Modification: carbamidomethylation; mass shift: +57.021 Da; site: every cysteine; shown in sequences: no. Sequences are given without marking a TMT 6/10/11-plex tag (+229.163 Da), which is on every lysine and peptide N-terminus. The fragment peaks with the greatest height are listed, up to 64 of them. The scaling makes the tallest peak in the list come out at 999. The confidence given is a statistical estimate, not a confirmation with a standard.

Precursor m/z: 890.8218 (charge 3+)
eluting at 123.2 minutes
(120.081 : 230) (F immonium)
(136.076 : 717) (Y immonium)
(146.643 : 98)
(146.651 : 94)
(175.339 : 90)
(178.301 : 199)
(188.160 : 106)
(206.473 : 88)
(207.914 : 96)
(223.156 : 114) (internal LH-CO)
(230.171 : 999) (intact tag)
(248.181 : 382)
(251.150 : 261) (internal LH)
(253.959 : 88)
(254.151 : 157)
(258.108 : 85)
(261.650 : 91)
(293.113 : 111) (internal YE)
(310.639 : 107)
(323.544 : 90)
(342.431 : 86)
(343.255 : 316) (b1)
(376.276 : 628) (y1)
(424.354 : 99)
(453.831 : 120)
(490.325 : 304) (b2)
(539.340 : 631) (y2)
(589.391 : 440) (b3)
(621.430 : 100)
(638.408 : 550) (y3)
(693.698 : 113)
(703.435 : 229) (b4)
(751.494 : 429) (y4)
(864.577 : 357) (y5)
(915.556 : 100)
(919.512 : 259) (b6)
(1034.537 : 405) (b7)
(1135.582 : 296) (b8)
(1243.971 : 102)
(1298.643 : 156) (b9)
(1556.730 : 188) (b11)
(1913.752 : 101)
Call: IFVNTDDTYEELHLIVYK (0.99)
Mods: only the fixed ones; Chemical formula: C119[13C]8H194N24[15N]2O36; Monoisotopic mass: 2669.4358 Da; Error: +2.9 ppm; Explained intensity: 75%; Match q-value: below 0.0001; Species: Mus musculus; Measured neutral mass: 2669.444 Da; Stretches of unproven order: T5-D6, L12-H13

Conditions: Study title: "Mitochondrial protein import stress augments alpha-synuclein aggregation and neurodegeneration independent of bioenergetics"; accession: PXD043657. The sample analysed here came from Mus musculus. Conditions of this sample: material: spinal cord, Triton X-100 insoluble fraction; extract: 0.5% Triton X-100 insoluble fraction. Protease: trypsin. Measured on Orbitrap Fusion Lumos.